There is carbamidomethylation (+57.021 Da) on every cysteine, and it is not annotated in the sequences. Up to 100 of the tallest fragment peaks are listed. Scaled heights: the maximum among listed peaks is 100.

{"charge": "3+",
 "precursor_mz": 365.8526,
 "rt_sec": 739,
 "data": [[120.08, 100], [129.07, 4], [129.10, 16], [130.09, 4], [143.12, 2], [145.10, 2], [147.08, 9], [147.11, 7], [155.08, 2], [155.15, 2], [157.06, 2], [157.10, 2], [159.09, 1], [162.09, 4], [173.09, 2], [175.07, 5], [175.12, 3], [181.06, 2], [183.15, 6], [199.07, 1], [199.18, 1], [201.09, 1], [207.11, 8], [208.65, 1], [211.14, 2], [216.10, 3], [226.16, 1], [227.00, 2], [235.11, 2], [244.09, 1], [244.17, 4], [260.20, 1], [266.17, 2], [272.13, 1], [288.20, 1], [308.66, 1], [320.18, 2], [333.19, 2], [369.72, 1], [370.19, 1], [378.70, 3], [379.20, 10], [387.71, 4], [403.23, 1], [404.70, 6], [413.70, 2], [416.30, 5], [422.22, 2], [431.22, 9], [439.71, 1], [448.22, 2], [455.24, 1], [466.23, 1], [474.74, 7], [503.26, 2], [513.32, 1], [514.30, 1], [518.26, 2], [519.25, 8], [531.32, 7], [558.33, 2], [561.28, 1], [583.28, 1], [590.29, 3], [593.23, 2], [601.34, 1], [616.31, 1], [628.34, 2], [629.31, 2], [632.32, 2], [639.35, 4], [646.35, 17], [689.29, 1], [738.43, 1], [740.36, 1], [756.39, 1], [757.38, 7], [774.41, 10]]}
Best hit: FSSQDDRLK
Certainty: 99%
Other possibilities: none close
Modified residues: none
Calculated monoisotopic mass: 1094.5356 Da
Mass error: +0.3 ppm
Bond coverage: 8 of 8
Fragment ions:
mz,ion
120.08,Imm-F
129.10,y1-H2O
130.09,y1-NH3
147.08,int. SS-CO
147.11,y1
157.06,int. SS-H2O
175.07,int. SS
207.11,a2
208.65,y3++
216.10,int. SQ
235.11,b2
244.09,int. QD
260.20,y2
266.17,y4++
272.13,int. DR
378.70,y6-H2O++
379.20,y6-NH3++
387.71,y6++
416.30,y3
422.22,y7-H2O++
431.22,y7++
466.23,y8-NH3++
474.74,y8++
513.32,y4-H2O
514.30,y4-NH3
531.32,y4
628.34,y5-H2O
646.35,y5
756.39,y6-H2O
757.38,y6-NH3
774.41,y6

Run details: The sample was sourced from Homo sapiens. Proteins were cut into peptides with trypsin. How were the spectra acquired? On Orbitrap Exploris 480, using HCD.